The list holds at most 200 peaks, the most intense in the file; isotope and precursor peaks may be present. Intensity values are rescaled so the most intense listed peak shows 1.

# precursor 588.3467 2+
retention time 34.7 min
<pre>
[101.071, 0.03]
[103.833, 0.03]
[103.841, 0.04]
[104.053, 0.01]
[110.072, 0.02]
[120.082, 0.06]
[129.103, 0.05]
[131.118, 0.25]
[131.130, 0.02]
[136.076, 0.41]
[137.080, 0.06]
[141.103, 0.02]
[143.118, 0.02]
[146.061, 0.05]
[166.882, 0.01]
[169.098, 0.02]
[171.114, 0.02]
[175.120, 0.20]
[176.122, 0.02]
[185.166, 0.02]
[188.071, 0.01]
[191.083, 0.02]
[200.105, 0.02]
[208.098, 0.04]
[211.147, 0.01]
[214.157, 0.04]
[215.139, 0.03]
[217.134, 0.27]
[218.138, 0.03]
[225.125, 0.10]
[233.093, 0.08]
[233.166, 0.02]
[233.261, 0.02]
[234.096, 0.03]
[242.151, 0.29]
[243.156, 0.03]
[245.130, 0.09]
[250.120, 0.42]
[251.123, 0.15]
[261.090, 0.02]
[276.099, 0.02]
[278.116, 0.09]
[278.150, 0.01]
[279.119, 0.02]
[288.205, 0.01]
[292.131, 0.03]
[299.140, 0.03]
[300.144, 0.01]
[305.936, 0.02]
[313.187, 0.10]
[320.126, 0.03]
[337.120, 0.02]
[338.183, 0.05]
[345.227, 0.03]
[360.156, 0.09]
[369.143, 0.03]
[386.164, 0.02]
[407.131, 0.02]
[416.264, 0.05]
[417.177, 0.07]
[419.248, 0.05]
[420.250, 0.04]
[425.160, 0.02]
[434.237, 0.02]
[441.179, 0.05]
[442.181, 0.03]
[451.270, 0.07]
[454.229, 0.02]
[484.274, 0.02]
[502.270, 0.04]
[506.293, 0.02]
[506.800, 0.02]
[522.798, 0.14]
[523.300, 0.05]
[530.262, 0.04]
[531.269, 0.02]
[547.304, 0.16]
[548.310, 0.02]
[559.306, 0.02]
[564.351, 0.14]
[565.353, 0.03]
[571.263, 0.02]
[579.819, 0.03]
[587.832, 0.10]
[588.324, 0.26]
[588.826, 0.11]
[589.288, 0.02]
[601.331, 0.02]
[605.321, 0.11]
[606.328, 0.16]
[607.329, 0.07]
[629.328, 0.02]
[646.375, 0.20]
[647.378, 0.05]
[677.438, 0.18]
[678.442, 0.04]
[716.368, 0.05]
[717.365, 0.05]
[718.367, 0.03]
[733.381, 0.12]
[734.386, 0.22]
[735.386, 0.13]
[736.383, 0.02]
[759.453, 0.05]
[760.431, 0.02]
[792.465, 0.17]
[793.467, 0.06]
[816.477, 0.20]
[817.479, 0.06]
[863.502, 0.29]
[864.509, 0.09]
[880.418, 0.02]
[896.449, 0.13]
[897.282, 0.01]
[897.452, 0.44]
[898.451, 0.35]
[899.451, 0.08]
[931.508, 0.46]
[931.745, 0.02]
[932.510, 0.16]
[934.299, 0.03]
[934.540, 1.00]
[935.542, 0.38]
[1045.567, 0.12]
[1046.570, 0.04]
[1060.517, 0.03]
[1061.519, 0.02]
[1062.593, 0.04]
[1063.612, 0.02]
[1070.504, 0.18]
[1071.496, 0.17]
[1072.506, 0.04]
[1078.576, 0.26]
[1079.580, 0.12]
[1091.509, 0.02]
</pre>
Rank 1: LQAADILLYR
Estimated confidence: 0.99
Modified residues: none
Molecular formula: C54H90N14O15
Monoisotopic mass: 1174.6710 Da
Intensity explained: 35%
Bond coverage: 9 of 9
Source protein: Tryptophan--tRNA ligase (SAMN02745219_01995, A0A1M6HEV4)
Cleavage: one end was not made by the enzyme
Order not fixed by the main ion series: none
Peaks accounted for: 934.540 y8, 136.076 immonium Y, 935.542 y8 iso1, 242.151 b2, 863.502 y7, 175.120 y1, 677.438 y5, 792.465 y6, 522.798 y9-H2O 2+, 564.351 y4, 1045.567 y9-NH3, 225.125 b2-NH3, 313.187 b3, 864.509 y7 iso1, 451.270 y3, 137.080 immonium Y iso1, 793.467 y6 iso1, 338.183 y2, 523.300 y9-H2O 2+ iso1, 1062.593 y9, 1046.570 y9-NH3 iso1, 214.157 a2, 678.442 y5 iso1, 101.071 immonium Q, 565.353 y4 iso1, 243.156 b2 iso1, 176.122 y1 iso1, 434.237 y3-NH3

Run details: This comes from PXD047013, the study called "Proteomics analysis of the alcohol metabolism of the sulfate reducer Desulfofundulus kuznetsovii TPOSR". Derived from Desulfofundulus sp. TPOSR. Protease: trypsin. The instrument in this experiment was Orbitrap Exploris 480; ions were fragmented by HCD.